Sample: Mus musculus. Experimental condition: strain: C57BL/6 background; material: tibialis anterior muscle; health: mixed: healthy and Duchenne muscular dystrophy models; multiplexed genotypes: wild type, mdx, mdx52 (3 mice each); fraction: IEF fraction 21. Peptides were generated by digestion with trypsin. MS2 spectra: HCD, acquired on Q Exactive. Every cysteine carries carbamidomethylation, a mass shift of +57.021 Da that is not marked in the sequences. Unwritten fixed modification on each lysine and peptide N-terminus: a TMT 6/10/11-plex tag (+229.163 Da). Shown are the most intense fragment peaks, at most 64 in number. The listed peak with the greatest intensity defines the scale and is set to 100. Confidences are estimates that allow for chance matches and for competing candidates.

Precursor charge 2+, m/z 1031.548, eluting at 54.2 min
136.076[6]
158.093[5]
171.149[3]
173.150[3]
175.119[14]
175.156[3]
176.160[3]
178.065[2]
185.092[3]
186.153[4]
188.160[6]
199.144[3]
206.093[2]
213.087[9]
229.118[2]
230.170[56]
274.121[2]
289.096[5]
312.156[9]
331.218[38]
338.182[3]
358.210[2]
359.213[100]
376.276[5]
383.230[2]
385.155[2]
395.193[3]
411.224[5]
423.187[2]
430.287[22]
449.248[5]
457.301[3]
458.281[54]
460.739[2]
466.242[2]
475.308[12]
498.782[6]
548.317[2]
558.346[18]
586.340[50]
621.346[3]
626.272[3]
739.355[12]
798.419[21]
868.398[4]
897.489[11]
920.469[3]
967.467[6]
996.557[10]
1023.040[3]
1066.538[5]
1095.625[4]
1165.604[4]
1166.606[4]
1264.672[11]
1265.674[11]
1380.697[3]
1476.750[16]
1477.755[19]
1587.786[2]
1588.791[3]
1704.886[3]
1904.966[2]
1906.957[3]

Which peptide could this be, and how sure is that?
EVQPDVVVVELCQYR (confident)

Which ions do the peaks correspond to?
m/z 359.21: b1
m/z 230.17: cleaved tag
m/z 458.28: b2
m/z 586.34: b3
m/z 331.22: a1
m/z 430.29: a2
m/z 798.42: b5
m/z 1477.76: y12 isotope
m/z 558.35: a3
m/z 1476.75: y12
m/z 175.12: y1
m/z 739.36: y5
m/z 897.49: b6
m/z 1265.67: y10 isotope
m/z 1264.67: y10
m/z 996.56: b7
m/z 213.09: int(PD)
m/z 312.16: int(PDV)
m/z 136.08: imm. Y
m/z 967.47: y7
m/z 158.09: y1-NH3
m/z 289.10: int(CQ)
m/z 411.22: int(PDVV)
m/z 1066.54: y8
m/z 1095.63: b8
m/z 868.40: y6
m/z 1166.61: y9 isotope
m/z 1165.60: y9
m/z 199.14: int(VV)
m/z 185.09: int(PD-CO)
m/z 1588.79: y13-NH3 isotope
m/z 626.27: y4
m/z 171.15: int(VV-CO)
m/z 338.18: y2
m/z 1023.04: precursor-NH3 2+
m/z 1587.79: y13-NH3
m/z 229.12: int(VE)
m/z 274.12: int(LC)
m/z 466.24: y3

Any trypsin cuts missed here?
It has none.

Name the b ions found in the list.
b1, b2, b3, b5, b6, b7 and b8.

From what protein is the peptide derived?
TraB domain-containing protein (Trabd, Q99JY4), residues 96 to 110 (shared; other genes: 1).